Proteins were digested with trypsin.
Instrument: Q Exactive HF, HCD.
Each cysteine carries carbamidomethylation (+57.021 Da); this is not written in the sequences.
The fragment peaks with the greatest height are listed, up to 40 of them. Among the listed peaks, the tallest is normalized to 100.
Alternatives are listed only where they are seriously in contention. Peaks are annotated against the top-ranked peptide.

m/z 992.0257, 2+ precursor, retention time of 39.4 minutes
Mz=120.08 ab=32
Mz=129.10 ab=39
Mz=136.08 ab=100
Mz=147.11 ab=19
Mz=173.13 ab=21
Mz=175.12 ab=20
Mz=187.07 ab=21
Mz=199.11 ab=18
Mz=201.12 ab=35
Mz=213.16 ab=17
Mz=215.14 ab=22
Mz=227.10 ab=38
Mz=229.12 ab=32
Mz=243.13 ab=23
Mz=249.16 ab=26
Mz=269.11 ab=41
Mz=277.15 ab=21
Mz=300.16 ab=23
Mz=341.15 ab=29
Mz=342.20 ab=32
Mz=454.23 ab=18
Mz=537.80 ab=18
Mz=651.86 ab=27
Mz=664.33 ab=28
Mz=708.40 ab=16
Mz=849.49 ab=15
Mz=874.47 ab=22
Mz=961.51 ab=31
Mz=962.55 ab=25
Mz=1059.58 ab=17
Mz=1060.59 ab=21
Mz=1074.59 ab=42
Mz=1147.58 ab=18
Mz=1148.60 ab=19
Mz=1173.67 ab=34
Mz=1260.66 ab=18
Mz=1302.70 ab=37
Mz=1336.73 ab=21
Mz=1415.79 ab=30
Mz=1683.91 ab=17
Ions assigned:
* 136.08 = Y immonium
* 187.07 = b2
* 269.11 = y2
* 300.16 = b3
* 341.15 = PEN internal
* 342.20 = IVE internal
* 454.23 = IPEN internal
* 1147.58 = b10
* 1260.66 = b11
* 1683.91 = y14
Best candidate: ADIPENIKEHLIVELYS
Certainty: 60%
Close rivals: anything else 40%